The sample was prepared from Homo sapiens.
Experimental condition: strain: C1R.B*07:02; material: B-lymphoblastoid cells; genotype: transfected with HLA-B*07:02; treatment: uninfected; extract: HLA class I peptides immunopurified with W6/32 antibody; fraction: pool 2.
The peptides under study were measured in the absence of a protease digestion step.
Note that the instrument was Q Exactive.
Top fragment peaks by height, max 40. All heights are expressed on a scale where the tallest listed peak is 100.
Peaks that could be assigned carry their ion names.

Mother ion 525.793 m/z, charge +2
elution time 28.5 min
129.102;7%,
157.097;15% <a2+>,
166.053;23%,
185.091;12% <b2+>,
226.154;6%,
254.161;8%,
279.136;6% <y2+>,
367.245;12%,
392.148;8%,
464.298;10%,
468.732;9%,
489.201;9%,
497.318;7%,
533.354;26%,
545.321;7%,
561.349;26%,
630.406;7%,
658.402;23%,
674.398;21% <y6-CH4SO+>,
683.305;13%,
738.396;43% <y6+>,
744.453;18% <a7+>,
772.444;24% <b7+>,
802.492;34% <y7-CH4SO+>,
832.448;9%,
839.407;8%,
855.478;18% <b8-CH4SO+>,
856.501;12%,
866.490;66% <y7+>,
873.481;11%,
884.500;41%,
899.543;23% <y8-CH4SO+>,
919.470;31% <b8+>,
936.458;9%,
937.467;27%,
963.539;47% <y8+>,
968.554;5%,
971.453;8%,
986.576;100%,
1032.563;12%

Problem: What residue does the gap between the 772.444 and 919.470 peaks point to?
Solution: The difference is 147.026, which corresponds to methionine (M) with oxidation, residue mass 147.035.

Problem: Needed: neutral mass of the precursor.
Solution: First m/z − 1.00728, then × 2: 1049.571 Da.

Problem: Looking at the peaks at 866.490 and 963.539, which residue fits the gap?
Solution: gap=97.049; residue=proline (P); residue mass=97.053

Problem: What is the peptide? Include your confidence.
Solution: SPKGRFVM[Oxidation]L
ID confidence: confident, 99%
Close rivals: none
Likely co-fragmented peptide: LPRPPPPEM[Oxidation]/2 at m/z 525.28, with 166.053 y1+ | 367.245 b3+ | 392.148 y3+ | 464.298 b4+ | 489.201 y4+ | 561.349 b5+ | 658.402 b6+ | 683.305 y6+ | 839.407 y7+ | 884.500 b8+ | 936.458 y8+